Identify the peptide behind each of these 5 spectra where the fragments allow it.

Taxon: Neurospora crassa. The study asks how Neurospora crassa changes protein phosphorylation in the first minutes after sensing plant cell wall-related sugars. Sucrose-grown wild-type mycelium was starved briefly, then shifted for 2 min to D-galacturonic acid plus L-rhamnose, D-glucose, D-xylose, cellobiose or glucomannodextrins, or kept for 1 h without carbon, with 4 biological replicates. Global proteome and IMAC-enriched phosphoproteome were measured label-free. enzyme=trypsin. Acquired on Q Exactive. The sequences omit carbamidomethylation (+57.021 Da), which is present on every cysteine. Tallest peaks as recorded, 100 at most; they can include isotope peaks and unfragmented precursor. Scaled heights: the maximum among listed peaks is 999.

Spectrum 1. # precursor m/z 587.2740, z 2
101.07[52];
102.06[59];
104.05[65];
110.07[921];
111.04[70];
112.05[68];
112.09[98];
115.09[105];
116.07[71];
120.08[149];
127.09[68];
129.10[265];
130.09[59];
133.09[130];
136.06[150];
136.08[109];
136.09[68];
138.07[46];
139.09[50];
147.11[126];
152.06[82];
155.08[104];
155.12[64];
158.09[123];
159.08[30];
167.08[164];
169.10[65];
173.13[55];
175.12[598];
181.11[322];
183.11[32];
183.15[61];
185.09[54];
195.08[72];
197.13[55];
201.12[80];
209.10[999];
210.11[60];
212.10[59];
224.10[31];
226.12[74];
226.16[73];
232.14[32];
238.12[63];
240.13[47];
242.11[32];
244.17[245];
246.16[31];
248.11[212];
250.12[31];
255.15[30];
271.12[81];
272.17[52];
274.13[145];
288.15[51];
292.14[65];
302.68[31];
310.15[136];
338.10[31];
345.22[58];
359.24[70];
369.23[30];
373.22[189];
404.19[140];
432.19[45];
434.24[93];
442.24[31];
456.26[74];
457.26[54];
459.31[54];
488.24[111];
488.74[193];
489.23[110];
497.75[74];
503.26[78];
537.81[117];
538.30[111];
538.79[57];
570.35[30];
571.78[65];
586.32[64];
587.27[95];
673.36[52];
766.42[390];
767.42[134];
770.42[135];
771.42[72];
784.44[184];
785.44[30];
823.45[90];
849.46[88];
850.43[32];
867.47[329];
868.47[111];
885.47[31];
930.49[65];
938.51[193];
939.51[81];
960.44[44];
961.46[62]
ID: HATPNLS(ph)PTR
Estimated confidence: moderate
Competing matches: HAT(ph)PNLSPTR - very weak
The fragments leave the site open.
Annotated peaks (top candidate): Imm-H at 110.07; Imm-R-NH3 at 112.09; y1-NH3 at 158.09; y1 at 175.12; a2 at 181.11; b2 at 209.10; b2 iso1 at 210.11; internal PN at 212.10; b3-H2O at 292.14; b3 at 310.15; y3 at 373.22; y8-H3PO4^2 at 434.24; y4-H3PO4 at 442.24; prec^2 at 587.27; y7-H3PO4 at 766.42; y7-H3PO4 iso1 at 767.42; y8-H3PO4 at 867.47; y8-H3PO4 iso1 at 868.47; y9-H3PO4 at 938.51; y9-H3PO4 iso1 at 939.51

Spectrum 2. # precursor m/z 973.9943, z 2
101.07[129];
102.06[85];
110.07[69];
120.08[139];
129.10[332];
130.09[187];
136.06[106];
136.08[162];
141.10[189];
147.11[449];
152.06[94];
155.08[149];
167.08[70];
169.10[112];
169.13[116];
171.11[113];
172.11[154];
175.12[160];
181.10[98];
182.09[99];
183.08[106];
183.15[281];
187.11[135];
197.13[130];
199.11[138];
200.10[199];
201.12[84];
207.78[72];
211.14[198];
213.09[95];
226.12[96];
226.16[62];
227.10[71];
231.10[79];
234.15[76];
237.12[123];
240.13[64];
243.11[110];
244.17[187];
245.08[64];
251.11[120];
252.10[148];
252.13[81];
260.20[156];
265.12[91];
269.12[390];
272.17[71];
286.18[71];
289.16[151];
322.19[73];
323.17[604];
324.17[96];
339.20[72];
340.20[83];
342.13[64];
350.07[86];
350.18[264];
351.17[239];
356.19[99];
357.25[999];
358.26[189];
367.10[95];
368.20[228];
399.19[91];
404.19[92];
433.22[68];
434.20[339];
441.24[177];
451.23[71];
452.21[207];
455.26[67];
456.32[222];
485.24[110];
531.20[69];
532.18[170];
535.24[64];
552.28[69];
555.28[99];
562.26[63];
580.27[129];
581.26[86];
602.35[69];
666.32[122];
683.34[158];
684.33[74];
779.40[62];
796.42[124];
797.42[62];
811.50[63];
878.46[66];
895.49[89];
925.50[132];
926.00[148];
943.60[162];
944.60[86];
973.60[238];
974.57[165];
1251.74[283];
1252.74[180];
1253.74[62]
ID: QAS(ph)VTEPTLENQIVPLK
Estimated confidence: strong
Competing matches: QASVT(ph)EPTLENQIVPLK - very weak
The fragments leave the site open.
Annotated peaks (top candidate): a1 at 101.07; Imm-E at 102.06; y1-H2O at 129.10; y1-NH3 at 130.09; y1 at 147.11; a2 at 172.11; b2-H2O at 182.09; b2-NH3 at 183.08; b2 at 200.10; y2 at 260.20; b3-H3PO4 at 269.12; b3-NH3 at 350.07; internal NQI at 356.19; y3 at 357.25; y3 iso1 at 358.26; b3 at 367.10; b4-H3PO4 at 368.20; internal EPTL at 441.24; internal NQIV at 455.26; y4 at 456.32; internal LENQ at 485.24; internal PTLEN at 555.28; internal PTLENQ at 683.34; y7 at 811.50; y11 at 1251.74; y11 iso1 at 1252.74; y11 iso2 at 1253.74

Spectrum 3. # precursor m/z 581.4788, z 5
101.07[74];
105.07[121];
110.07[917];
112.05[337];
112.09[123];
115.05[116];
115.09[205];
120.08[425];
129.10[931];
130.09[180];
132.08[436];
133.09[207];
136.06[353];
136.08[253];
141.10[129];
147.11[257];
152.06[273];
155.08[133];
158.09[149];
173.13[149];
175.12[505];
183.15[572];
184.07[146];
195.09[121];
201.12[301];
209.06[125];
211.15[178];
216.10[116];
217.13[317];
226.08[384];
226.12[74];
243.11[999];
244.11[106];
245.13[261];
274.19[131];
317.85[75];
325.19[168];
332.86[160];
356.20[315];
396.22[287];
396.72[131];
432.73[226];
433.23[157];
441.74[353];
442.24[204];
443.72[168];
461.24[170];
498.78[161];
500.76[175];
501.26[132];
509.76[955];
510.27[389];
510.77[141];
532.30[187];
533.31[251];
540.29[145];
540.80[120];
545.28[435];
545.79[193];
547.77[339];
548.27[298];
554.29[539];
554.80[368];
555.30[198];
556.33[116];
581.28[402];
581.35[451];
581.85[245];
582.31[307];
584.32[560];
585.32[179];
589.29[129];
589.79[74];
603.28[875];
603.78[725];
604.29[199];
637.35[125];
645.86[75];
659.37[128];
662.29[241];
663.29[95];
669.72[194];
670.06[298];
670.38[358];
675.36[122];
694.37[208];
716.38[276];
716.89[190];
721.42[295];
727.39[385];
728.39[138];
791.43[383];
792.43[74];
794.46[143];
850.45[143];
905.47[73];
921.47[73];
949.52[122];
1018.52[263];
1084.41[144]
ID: NQIPTDGHATPTGS(ph)PFIAPGHGHGTVTR
Estimated confidence: weak
Competing matches: NQIPTDGHAT(ph)PTGSPFIAPGHGHGTVTR - very weak; NQIPTDGHATPT(ph)GSPFIAPGHGHGTVTR - very weak
The fragments leave the site open.
Annotated peaks (top candidate): Imm-Q at 101.07; Imm-H at 110.07; Imm-R-NH3 at 112.09; Imm-F at 120.08; y1-NH3 at 158.09; y1 at 175.12; b2-NH3 at 226.08; internal APG at 226.12; b2 at 243.11; b2 iso1 at 244.11; b3 at 356.20; y8^2 at 432.73; y8^2 iso1 at 433.23; y9^2 at 461.24; y10-H2O^2 at 500.76; y10-H2O^2 iso1 at 501.26; y10^2 at 509.76; y10^2 iso1 at 510.27; y10^2 iso2 at 510.77; y5 at 533.31; y11^2 at 545.28; y11^2 iso1 at 545.79; b5 at 554.29; b5 iso1 at 555.30; y13^2 at 675.36; y7 at 727.39; y7 iso1 at 728.39; y9 at 921.47; y10 at 1018.52

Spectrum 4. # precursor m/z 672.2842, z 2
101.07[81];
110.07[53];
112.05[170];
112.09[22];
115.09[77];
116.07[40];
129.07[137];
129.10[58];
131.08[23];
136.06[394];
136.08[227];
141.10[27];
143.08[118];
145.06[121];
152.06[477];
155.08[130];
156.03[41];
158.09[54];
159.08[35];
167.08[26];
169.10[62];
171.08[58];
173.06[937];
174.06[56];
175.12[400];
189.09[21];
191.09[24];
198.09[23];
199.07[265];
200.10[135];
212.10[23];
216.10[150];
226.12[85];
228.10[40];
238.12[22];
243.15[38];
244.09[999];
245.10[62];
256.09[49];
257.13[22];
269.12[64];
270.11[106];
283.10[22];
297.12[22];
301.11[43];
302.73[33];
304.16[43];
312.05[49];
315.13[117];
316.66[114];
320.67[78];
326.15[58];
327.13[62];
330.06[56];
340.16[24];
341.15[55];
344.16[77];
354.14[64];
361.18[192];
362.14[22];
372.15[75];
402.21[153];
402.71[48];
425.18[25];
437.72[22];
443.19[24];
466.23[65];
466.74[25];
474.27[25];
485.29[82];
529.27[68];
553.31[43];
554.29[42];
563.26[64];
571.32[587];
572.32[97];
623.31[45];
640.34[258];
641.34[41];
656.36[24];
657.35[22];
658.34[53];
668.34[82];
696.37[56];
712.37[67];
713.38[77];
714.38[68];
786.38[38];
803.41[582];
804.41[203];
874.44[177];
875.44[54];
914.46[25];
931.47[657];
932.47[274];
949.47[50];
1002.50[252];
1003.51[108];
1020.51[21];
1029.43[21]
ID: DGAAGAYS(ph)PLGER
Estimated confidence: very strong
Annotated peaks: internal GA-CO at 101.07; Imm-R-NH3 at 112.09; internal AA-CO at 115.09; internal GA at 129.07; Imm-Y at 136.08; internal AA at 143.08; a2 at 145.06; y1-NH3 at 158.09; b2 at 173.06; b2 iso1 at 174.06; y1 at 175.12; internal GAA at 200.10; a3 at 216.10; b3 at 244.09; b3 iso1 at 245.10; internal GAAG at 257.13; b4-H2O at 297.12; y2 at 304.16; b4 at 315.13; y6-H3PO4^2 at 320.67; y3-NH3 at 344.16; b5-H2O at 354.14; y3 at 361.18; b5 at 372.15; y7-H3PO4^2 at 402.21; y7-H3PO4^2 iso1 at 402.71; b6-H2O at 425.18; y8-H3PO4^2 at 437.72; b6 at 443.19; y9-H3PO4^2 at 466.23; y9-H3PO4^2 iso1 at 466.74; y4 at 474.27; y5-H2O at 553.31; y5-NH3 at 554.29; y5 at 571.32; y5 iso1 at 572.32; y6-H3PO4 at 640.34; y6-H3PO4 iso1 at 641.34; y7-H3PO4 at 803.41; y7-H3PO4 iso1 at 804.41; y8-H3PO4 at 874.44; y8-H3PO4 iso1 at 875.44; y9-H3PO4 at 931.47; y9-H3PO4 iso1 at 932.47; y10-H3PO4 at 1002.50; y10-H3PO4 iso1 at 1003.51; y9 at 1029.43

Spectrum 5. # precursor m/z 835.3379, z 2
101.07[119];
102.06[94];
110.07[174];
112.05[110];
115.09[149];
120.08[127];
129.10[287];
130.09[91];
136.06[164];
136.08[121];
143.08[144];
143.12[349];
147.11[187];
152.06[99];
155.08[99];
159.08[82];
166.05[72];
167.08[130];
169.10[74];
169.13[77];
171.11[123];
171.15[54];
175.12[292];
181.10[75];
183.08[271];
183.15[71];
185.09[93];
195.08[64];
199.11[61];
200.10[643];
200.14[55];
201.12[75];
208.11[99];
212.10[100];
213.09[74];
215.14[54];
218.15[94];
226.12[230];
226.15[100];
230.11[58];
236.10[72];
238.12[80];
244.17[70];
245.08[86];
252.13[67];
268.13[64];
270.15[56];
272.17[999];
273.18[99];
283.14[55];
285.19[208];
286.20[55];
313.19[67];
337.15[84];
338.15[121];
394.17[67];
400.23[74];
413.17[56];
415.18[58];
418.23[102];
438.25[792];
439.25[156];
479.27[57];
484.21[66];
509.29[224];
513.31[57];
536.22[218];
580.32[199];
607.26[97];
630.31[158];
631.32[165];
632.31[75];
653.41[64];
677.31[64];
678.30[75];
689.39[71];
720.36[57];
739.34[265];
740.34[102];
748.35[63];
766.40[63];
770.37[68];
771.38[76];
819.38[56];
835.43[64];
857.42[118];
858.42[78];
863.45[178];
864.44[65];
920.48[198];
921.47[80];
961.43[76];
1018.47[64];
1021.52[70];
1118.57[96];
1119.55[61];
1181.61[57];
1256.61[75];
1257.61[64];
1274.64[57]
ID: AQSS(ph)PTGPWAAPS(ph)PR
Estimated confidence: moderate
Competing matches: AQS(ph)SPTGPWAAPS(ph)PR - very weak
The fragments leave the site open.
Annotated peaks (top candidate): Imm-Q at 101.07; y1 at 175.12; b2-NH3 at 183.08; b2 at 200.10; y2 at 272.17; y2 iso1 at 273.18; y4-H3PO4 at 438.25; y4-H3PO4 iso1 at 439.25; y5-H3PO4 at 509.29; y4 at 536.22; y6-H3PO4 at 580.32; y5 at 607.26; y6 at 678.30; y7-H3PO4 at 766.40; y8-H3PO4 at 863.45; y9-H3PO4 at 920.48; y8 at 961.43; y9 at 1018.47; y10-H3PO4 at 1021.52; y11-H3PO4 at 1118.57